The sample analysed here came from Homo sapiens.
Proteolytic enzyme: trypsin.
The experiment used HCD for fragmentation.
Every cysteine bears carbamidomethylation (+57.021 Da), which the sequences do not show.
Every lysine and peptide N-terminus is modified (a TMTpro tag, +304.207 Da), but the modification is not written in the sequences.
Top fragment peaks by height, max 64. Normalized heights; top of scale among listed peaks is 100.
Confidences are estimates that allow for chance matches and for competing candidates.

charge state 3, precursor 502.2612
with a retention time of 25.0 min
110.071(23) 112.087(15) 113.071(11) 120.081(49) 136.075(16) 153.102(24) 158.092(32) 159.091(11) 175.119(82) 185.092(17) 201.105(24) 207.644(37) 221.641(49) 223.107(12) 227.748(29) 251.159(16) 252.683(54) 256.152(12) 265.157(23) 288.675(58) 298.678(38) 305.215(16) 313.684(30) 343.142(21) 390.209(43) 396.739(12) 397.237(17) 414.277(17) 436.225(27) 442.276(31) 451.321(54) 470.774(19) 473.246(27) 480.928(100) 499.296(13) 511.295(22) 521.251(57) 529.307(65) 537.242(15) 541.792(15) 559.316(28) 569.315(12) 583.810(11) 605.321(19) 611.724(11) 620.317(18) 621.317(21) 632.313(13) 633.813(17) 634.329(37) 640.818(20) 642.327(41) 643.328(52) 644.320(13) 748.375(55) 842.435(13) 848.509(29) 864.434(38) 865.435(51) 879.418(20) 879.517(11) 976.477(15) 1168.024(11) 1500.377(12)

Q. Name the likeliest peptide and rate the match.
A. HSPMNLMGTGR
Assignment confidence: 0.99

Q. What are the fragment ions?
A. immonium H = 110.071 | immonium R-NH3 = 112.087 | y1-NH3 = 158.092 | y1 = 175.119 | b1²⁺ = 221.641 | b2-H2O²⁺ = 256.152 | b2²⁺ = 265.157 | tag ion = 305.215 | b3²⁺ = 313.684 | int PMN = 343.142 | y4 = 390.209 | a1 = 414.277 | b5²⁺ = 436.225 | b1 = 442.276 | b2-H2O = 511.295 | y5 = 521.251 | b2 = 529.307 | y6 = 634.329 | y7 = 748.375 | y8 = 879.418 | y9 = 976.477

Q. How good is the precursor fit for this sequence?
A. Theoretical m/z 502.2610; mass error +0.4 ppm.

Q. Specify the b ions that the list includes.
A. b1, b2, b3 and b5.

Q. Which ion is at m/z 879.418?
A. The ion observed at m/z 879.418 is y8. It represents the last 8 residues (MNLMGTGR), charge 1+.